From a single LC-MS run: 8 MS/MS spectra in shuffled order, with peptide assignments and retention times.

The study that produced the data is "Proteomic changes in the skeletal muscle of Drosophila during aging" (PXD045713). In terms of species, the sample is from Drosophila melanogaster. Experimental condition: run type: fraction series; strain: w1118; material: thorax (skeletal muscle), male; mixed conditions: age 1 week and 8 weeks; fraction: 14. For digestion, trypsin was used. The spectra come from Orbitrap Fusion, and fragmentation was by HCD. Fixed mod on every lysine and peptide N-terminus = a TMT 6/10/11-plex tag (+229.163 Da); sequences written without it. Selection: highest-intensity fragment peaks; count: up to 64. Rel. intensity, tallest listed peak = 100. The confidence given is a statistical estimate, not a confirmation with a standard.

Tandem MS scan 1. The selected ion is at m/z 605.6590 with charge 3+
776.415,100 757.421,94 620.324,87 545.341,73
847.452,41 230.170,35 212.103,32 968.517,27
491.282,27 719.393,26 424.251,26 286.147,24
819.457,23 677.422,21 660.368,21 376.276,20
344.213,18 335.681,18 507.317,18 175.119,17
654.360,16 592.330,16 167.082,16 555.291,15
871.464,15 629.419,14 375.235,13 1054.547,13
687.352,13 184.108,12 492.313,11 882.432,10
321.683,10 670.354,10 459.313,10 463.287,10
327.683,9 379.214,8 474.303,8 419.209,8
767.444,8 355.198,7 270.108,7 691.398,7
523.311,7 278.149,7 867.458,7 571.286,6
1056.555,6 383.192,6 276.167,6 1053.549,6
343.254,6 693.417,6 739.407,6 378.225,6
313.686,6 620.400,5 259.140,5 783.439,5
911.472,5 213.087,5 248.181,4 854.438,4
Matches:
* NFEVGAPNPDGIVTR (prob. 99%)
Assigned peaks:
175.119,y1
276.167,y2
375.235,y3
545.341,y5
660.368,y6
757.421,y7
379.214,y7^2+
871.464,y8
968.517,y9
344.213,b1
491.282,b2
620.324,b3
719.393,b4
776.415,b5
847.452,b6
259.140,y2-NH3
321.683,y6-H2O^2+
739.407,y7-H2O
854.438,y8-NH3
463.287,a2
592.330,a3
691.398,a4
819.457,a6
184.108,int PN-CO
212.103,int PN
213.087,int PD
270.108,int PDG
383.192,int PDGI
230.170,cleaved tag
Retention time: 67.8 min

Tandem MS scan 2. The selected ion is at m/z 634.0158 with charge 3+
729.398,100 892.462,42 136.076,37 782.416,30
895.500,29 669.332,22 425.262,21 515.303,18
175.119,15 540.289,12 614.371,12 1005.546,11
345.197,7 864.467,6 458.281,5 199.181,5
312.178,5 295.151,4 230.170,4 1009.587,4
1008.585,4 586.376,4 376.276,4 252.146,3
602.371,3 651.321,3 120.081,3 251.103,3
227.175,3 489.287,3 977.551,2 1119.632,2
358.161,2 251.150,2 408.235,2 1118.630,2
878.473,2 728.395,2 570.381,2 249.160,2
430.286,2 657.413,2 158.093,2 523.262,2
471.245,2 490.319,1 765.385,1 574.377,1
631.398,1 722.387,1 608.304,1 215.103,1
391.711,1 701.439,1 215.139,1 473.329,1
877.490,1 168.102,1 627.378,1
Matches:
* DLGVDYILLEDLHR (prob. 99%)
Assigned peaks:
175.119,y1
312.178,y2
425.262,y3
540.289,y4
669.332,y5
782.416,y6
391.711,y6^2+
895.500,y7
1008.585,y8
345.197,b1
458.281,b2
515.303,b3
614.371,b4
729.398,b5
892.462,b6
1005.546,b7
1118.630,b8
158.093,y1-NH3
295.151,y2-NH3
408.235,y3-NH3
523.262,y4-NH3
651.321,y5-H2O
765.385,y6-NH3
877.490,y7-H2O
878.473,y7-NH3
430.286,a2
586.376,a4
864.467,a6
977.551,a7
199.181,int IL-CO
215.103,int VD
227.175,int IL
251.150,int LH
358.161,int LED
471.245,int LLED
136.076,imm(Y)
230.170,cleaved tag
1009.587,y8 isotope
1119.632,b8 isotope
Retention time: 108.1 min

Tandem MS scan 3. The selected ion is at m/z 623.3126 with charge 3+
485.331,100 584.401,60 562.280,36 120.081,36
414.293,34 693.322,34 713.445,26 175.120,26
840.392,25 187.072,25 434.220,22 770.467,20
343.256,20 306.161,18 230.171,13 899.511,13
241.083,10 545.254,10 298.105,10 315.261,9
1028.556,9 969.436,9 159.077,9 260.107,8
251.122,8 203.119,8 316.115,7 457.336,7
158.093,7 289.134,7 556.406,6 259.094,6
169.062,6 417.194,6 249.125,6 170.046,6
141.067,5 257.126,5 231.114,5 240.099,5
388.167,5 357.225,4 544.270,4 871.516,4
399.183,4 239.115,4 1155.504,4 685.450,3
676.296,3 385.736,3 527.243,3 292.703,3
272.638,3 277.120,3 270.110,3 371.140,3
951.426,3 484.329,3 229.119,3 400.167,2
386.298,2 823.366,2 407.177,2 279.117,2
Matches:
* IAAVEGEEFMQQMR (prob. 99%)
Assigned peaks:
175.120,y1
306.161,y2
434.220,y3
562.280,y4
693.322,y5
840.392,y6
969.436,y7
1155.504,y9
343.256,b1
414.293,b2
485.331,b3
584.401,b4
713.445,b5
770.467,b6
899.511,b7
1028.556,b8
158.093,y1-NH3
289.134,y2-NH3
417.194,y3-NH3
544.270,y4-H2O
545.254,y4-NH3
676.296,y5-NH3
823.366,y6-NH3
951.426,y7-H2O
315.261,a1
386.298,a2
457.336,a3
556.406,a4
685.450,a5
871.516,a7
159.077,int EG-CO
169.062,int EG-H2O
187.072,int EG
229.119,int VE
241.083,int EE-H2O
249.125,int EF-CO
251.122,int FM-CO
257.126,int QQ
259.094,int EE
260.107,int MQ
277.120,int EF
279.117,int FM
298.105,int EGE-H2O
316.115,int EGE
388.167,int MQQ
407.177,int FMQ
120.081,imm(F)
230.171,cleaved tag
Retention time: 85.2 min

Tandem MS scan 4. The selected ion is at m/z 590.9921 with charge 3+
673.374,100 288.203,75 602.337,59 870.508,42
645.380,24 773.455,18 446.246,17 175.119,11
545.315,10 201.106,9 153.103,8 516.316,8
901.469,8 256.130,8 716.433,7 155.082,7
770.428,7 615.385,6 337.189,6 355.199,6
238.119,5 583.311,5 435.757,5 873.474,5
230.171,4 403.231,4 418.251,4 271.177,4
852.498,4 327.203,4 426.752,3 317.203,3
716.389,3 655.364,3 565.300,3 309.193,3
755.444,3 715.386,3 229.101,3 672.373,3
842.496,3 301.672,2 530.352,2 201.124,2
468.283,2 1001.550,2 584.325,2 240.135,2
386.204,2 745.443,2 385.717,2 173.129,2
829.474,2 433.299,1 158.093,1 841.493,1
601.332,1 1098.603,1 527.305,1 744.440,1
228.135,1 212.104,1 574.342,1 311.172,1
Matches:
* SEVGAPMPGTVIDIR (prob. 99%)
Assigned peaks:
175.119,y1
288.203,y2
403.231,y3
516.316,y4
615.385,y5
716.433,y6
773.455,y7
870.508,y8
435.757,y8^2+
1001.550,y9
1098.603,y10
317.203,b1
446.246,b2
545.315,b3
602.337,b4
673.374,b5
770.428,b6
901.469,b7
158.093,y1-NH3
271.177,y2-NH3
386.204,y3-NH3
755.444,y7-H2O
852.498,y8-H2O
426.752,y8-H2O^2+
527.305,b3-H2O
584.325,b4-H2O
655.364,b5-H2O
418.251,a2
574.342,a4
645.380,a5
873.474,a7
155.082,int PG
173.129,int TV-CO
201.106,int PM-CO
201.124,int TV
228.135,int VGA
229.101,int PM
238.119,int PGT-H2O
256.130,int PGT
355.199,int PGTV
468.283,int PGTVI
583.311,int PGTVID
230.171,cleaved tag
Retention time: 80.1 min

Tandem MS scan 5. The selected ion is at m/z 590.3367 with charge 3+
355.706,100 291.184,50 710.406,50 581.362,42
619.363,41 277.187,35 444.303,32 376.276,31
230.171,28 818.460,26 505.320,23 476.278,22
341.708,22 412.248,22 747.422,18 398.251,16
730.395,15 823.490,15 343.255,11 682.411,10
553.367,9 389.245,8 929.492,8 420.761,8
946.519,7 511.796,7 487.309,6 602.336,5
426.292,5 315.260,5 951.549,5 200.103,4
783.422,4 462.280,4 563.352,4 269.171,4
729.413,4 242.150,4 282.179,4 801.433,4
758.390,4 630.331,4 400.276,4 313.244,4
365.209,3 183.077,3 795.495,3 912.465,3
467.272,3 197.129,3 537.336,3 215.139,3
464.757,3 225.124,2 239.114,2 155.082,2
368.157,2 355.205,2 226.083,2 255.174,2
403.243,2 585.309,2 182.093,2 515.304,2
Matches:
* ITHEIQAQNEK (prob. 99%)
Assigned peaks:
376.276,y1
505.320,y2
619.363,y3
747.422,y4
818.460,y5
946.519,y6
343.255,b1
444.303,b2
581.362,b3
291.184,b3^2+
710.406,b4
355.706,b4^2+
823.490,b5
412.248,b5^2+
951.549,b6
476.278,b6^2+
511.796,b7^2+
487.309,y2-H2O
602.336,y3-NH3
729.413,y4-H2O
730.395,y4-NH3
365.209,y4-H2O^2+
801.433,y5-NH3
929.492,y6-NH3
464.757,y6-H2O^2+
426.292,b2-H2O
563.352,b3-H2O
282.179,b3-H2O^2+
403.243,b5-H2O^2+
467.272,b6-H2O^2+
315.260,a1
553.367,a3
682.411,a4
795.495,a5
200.103,int QA
239.114,int TH
242.150,int IQ
368.157,int THE
230.171,cleaved tag
Retention time: 32.1 min

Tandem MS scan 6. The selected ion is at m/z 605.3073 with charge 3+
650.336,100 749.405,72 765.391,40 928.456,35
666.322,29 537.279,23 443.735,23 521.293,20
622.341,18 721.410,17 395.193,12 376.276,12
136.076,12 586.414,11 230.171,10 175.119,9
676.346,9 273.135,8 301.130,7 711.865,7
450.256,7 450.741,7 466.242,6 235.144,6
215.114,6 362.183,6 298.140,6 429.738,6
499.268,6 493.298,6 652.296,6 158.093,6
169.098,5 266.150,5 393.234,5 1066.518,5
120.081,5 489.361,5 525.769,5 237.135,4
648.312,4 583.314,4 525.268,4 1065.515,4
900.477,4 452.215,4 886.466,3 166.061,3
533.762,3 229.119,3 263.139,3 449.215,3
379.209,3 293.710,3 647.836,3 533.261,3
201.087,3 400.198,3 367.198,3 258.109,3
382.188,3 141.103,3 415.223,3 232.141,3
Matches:
* YGAEVHYVEASFGR (prob. 99%)
Assigned peaks:
175.119,y1
232.141,y2
379.209,y3
466.242,y4
537.279,y5
666.322,y6
765.391,y7
928.456,y8
1065.515,y9
533.261,y9^2+
393.234,b1
450.256,b2
521.293,b3
650.336,b4
749.405,b5
886.466,b6
443.735,b6^2+
525.268,b7^2+
158.093,y1-NH3
215.114,y2-NH3
362.183,y3-NH3
449.215,y4-NH3
648.312,y6-H2O
493.298,a3
622.341,a4
721.410,a5
201.087,int AE
229.119,int EV
235.144,int YV-CO
237.135,int VH
258.109,int GAE
263.139,int YV
273.135,int HY-CO
301.130,int HY
400.198,int VHY
499.268,int VHYV
120.081,imm(F)
136.076,imm(Y)
230.171,cleaved tag
525.769,b7^2+ isotope
533.762,y9^2+ isotope
1066.518,y9 isotope
Retention time: 61.3 min

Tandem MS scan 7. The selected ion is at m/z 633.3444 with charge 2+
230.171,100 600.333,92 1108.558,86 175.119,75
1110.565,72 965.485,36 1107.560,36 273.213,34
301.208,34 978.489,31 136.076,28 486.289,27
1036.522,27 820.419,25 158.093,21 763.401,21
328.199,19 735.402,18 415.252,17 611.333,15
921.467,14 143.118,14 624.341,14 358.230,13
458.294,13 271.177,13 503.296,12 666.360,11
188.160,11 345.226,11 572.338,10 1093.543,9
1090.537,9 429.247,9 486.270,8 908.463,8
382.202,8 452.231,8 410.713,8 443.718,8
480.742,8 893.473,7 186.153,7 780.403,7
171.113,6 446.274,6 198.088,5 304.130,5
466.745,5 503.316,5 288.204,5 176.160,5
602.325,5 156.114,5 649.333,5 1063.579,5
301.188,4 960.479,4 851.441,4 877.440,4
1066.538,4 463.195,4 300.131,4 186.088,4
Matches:
* AGGANYGTGIR (prob. 99%)
Assigned peaks:
175.119,y1
288.204,y2
345.226,y3
446.274,y4
503.296,y5
666.360,y6
780.403,y7
851.441,y8
908.463,y9
965.485,y10
301.208,b1
358.230,b2
415.252,b3
486.289,b4
600.333,b5
763.401,b6
820.419,b7
921.467,b8
978.489,b9
158.093,y1-NH3
271.177,y2-NH3
328.199,y3-NH3
429.247,y4-NH3
486.270,y5-NH3
649.333,y6-NH3
960.479,b9-H2O
273.213,a1
458.294,a4
572.338,a5
735.402,a6
893.473,a8
624.341,prec-H2O^2+
143.118,int GI-CO
171.113,int GI
186.088,int AN
300.131,int GGAN
136.076,imm(Y)
230.171,cleaved tag
Retention time: 30.1 min

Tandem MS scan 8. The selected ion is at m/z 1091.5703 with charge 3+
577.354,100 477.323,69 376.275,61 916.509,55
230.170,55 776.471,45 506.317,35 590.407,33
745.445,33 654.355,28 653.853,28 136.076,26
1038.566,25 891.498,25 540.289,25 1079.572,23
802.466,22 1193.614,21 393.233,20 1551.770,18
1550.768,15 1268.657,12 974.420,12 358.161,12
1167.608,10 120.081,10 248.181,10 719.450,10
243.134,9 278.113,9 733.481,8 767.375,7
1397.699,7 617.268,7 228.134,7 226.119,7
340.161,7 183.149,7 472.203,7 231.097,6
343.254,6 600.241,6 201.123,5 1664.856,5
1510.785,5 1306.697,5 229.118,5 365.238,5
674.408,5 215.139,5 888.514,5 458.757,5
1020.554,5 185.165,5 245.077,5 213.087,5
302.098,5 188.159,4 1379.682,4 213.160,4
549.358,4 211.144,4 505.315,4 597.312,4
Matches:
* YIAPAGNYNLEDIVLETEFDGEITK (prob. 99%)
Assigned peaks:
376.275,y1
477.323,y2
590.407,y3
719.450,y4
776.471,y5
891.498,y6
1038.566,y7
1167.608,y8
1268.657,y9
1397.699,y10
1510.785,y11
393.233,b1
506.317,b2
577.354,b3
674.408,b4
745.445,b5
802.466,b6
916.509,b7
1079.572,b8
1193.614,b9
1306.697,b10
1550.768,b12
1020.554,y7-H2O
1379.682,y10-H2O
365.238,a1
549.358,a3
888.514,a7
185.165,int IV-CO
201.123,int DI-CO
213.087,int ET-H2O
213.160,int IV
215.139,int IT
226.119,int PAG
228.134,int NL
229.118,int DI
231.097,int ET
243.134,int LE
245.077,int ED
278.113,int NY
302.098,int DGE
340.161,int PAGN
358.161,int LED
472.203,int NLED
617.268,int PAGNYN
120.081,imm(F)
136.076,imm(Y)
230.170,cleaved tag
1551.770,b12 isotope
Retention time: 139.9 min